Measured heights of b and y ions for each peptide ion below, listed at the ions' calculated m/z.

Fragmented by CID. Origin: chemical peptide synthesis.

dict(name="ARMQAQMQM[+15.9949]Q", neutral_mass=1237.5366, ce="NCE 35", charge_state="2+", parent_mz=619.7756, mz=[228.146,294.112,359.186,422.170,473.223,487.245,546.741,553.211,558.282,584.257,681.269,686.340,752.307,817.381,880.365,945.439,1011.406,1092.475], intensity=[11,53,7,32,7,52,73,71,54,2,30,100,35,82,7,83,24,48], assignment=["b2","y2","b3","y3","b8++","b4","b9++","y4","b5","y9++","y5","b6","y6","b7","y7","b8","y8","b9"])

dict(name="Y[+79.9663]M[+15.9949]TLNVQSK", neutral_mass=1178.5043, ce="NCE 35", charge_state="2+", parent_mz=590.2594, mz=[231.140,234.145,288.161,344.703,362.203,391.072,395.227,461.272,468.745,492.120,575.315,605.204,688.399,719.247,789.446,818.315,936.482,946.374,1033.406], intensity=[1,17,2,11,27,71,2,30,3,19,69,6,28,15,100,29,2,22,10], assignment=["y4++","y2","y5++","y6++","y3","b2","y7++","y4","y8++","b3","y5","b4","y6","b5","y7","b6","y8","b7","b8"])

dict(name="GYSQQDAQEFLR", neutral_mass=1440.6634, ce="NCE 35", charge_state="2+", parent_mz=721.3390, mz=[221.092,288.203,308.124,435.271,436.183,564.241,567.781,611.297,679.268,692.373,750.305,763.410,878.364,1006.495,1007.406,1134.554,1154.475,1221.586,1267.559], intensity=[4,16,5,42,14,73,19,96,15,43,12,41,100,66,52,7,11,8,21], assignment=["b2","y2","b3","y3","b4","b5","y9++","y10++","b6","y5","b7","y6","b8","y8","b9","y9","b10","y10","b11"])